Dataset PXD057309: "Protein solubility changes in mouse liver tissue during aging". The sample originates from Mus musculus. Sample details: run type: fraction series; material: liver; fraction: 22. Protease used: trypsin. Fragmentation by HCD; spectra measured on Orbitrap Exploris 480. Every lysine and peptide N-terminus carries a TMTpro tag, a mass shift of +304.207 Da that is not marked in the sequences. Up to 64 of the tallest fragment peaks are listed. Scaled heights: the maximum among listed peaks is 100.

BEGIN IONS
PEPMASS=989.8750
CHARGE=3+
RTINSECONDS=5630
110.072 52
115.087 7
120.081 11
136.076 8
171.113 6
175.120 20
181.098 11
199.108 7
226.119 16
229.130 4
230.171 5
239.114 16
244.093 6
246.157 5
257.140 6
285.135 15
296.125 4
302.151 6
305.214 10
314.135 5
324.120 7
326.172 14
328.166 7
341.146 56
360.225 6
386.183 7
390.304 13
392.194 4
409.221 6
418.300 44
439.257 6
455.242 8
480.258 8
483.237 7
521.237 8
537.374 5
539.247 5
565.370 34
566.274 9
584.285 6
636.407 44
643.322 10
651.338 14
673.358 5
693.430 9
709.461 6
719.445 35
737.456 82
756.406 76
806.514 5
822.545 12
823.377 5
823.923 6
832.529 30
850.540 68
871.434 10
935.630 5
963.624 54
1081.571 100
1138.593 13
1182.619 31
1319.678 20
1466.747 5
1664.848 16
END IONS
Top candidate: LFATLLPQDPTFHTPLDLYAYAR
Estimated confidence: confident, 99%
Mods: only the fixed ones; Formula: C135[13C]7H212N30[15N]2O37; Monoisotopic mass: 2966.5867 Da; Matched intensity: 92%; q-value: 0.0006; Stretches of unproven order: P7-D9, P10-T11, P15-L16
Fragment assignments: 110.07: Imm-H, 120.08: Imm-F, 136.08: Imm-Y, 171.11: int(PT-CO), 175.12: y1, 181.10: int(PT-H2O), 199.11: int(PT), 226.12: int(PQ), 229.13: y2-NH3, 239.11: int(HT), 244.09: int(QD), 246.16: y2, 257.14: int(FH-CO), 285.14: int(FH), 296.13: int(DPT-H2O), 305.21: intact tag, 314.14: int(DPT), 326.17: int(PLD), 341.15: int(PQD), 386.18: int(TFH), 390.30: a1, 392.19: y3-NH3, 409.22: y3, 418.30: b1, 439.26: int(PLDL), 480.26: y4, 483.24: int(PTFH), 537.37: a2, 539.25: int(PQDPT), 565.37: b2, 584.29: int(PTFHT), 636.41: b3, 643.32: y5, 651.34: y11-H2O++, 673.36: int(PLDLYA), 709.46: a4, 719.45: b4-H2O, 737.46: b4, 756.41: y6, 822.55: a5, 823.92: y14-H2O++, 832.53: b5-H2O, 850.54: b5, 871.43: y7, 935.63: a6, 963.62: b6, 1081.57: y9, 1182.62: y10, 1319.68: y11, 1466.75: y12, 1664.85: y14